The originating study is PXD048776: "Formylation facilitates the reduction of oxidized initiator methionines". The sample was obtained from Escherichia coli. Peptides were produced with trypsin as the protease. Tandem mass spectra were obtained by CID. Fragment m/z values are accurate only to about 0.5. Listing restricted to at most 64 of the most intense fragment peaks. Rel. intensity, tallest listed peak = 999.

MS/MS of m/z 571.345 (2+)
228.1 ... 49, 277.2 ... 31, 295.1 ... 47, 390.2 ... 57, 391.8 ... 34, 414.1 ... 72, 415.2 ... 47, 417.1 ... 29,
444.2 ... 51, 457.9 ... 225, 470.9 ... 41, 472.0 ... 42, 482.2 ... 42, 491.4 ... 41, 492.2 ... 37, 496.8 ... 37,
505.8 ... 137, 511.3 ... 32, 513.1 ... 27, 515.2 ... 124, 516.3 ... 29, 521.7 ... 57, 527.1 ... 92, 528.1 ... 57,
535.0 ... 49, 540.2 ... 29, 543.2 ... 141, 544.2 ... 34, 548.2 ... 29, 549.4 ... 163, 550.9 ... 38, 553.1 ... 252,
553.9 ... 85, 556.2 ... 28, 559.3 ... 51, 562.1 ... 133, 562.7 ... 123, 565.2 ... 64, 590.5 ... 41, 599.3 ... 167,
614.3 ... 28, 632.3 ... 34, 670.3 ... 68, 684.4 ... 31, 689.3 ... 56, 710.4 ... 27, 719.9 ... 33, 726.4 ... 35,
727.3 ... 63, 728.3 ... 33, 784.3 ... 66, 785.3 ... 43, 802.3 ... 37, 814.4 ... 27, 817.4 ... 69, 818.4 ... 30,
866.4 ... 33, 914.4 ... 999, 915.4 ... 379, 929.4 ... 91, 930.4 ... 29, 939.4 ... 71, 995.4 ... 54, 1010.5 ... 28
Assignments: 599.3 [y6], 814.4 [y8], 929.4 [y9], 543.2 [b5], 939.4 [b9], 1010.5 [b10], 505.8 [b10(2+)], 515.2 [a5], 562.1 [precursor-H2O(2+)], 544.2 [b5+i], 930.4 [y9+i]
Candidate: VLDSKPSVLAL (confident)
Mods: none
Molecular formula: C52H92N12O16
Share of listed intensity explained: 19%
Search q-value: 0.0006
Protein: Periplasmic serine endoprotease DegP (degP, P0C0V1)
Location: 450-460
Termini: one end was not made by the enzyme